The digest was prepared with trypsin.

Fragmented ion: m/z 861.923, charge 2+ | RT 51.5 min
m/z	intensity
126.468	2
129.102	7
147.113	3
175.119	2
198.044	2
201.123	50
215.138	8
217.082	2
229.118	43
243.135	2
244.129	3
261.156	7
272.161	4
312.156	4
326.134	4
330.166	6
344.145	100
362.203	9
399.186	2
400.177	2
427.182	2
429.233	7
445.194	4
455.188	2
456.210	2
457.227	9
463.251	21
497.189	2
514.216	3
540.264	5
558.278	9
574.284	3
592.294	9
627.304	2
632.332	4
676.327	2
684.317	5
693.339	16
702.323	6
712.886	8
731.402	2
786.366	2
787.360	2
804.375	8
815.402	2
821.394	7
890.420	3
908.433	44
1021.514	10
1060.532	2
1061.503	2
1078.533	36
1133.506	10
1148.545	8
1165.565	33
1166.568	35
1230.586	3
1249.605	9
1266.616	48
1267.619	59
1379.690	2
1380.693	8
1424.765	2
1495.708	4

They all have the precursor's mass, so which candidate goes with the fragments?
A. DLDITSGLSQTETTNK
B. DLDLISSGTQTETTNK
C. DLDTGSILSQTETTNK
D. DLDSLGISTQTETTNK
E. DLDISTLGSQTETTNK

Answer: A
Matched b and y ion counts: 19 for A, 12 for B, 15 for C, 10 for D and 15 for E.

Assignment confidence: 0.99
Labelled peaks: y1-H2O = 129.102, y1 = 147.113, a2 = 201.123, int. IT = 215.138, b2 = 229.118, y2-NH3 = 244.129, y2 = 261.156, int. DIT-H2O = 312.156, b3-H2O = 326.134, int. DIT = 330.166, b3 = 344.145, y3 = 362.203, a4 = 429.233, b4 = 457.227, y4 = 463.251, b5-H2O = 540.264, b5 = 558.278, y5-H2O = 574.284, y5 = 592.294, b6-H2O = 627.304, b7-H2O = 684.317, y6 = 693.339, b7 = 702.323, y7-NH3 = 804.375, b8 = 815.402, y7 = 821.394, y8-H2O = 890.420, y8 = 908.433, y9 = 1021.514, y10-H2O = 1060.532, y10-NH3 = 1061.503, y10 = 1078.533, y11-NH3 = 1148.545, y11 = 1165.565, y11 M+1 = 1166.568, y12-NH3 = 1249.605, y12 = 1266.616, y12 M+1 = 1267.619, y13 = 1379.690